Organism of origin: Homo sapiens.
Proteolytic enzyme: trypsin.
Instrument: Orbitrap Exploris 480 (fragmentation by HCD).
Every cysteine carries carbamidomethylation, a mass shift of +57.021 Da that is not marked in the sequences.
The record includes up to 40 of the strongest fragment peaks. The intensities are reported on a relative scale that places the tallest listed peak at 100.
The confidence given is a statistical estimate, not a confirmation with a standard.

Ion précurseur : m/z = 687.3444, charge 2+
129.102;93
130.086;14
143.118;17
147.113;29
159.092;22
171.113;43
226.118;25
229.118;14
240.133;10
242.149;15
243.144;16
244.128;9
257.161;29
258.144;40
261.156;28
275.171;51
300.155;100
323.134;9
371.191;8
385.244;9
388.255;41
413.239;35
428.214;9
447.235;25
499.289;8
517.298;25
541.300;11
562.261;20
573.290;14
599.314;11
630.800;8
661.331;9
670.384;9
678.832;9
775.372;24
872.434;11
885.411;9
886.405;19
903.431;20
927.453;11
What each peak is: y1 (147.113); y2 (261.156); y3 (447.235); y4 (562.261); y5 (661.331); y6 (775.372); y7 (903.431); y9++ (573.290); y10++ (630.800); b2 (229.118); b5 (599.314); b8 (927.453); y1-H2O (129.102); y1-NH3 (130.086); y2-H2O (243.144); y2-NH3 (244.128); y7-NH3 (886.405); prec-NH3++ (678.832); internal-KQ (257.161); imm W (159.092)
Best candidate: LDNKQNVDWNK (0.99)
Modifications: none; Formula: C59H92N18O20; Calculated monoisotopic mass: 1372.6735 Da; Mass error: +0.5 ppm; Bonds covered: 9 of 10; Source protein: Histone acetyltransferase KAT6A (KAT6A, Q92794); Protein positions: 91-101; Protein's organism: Homo sapiens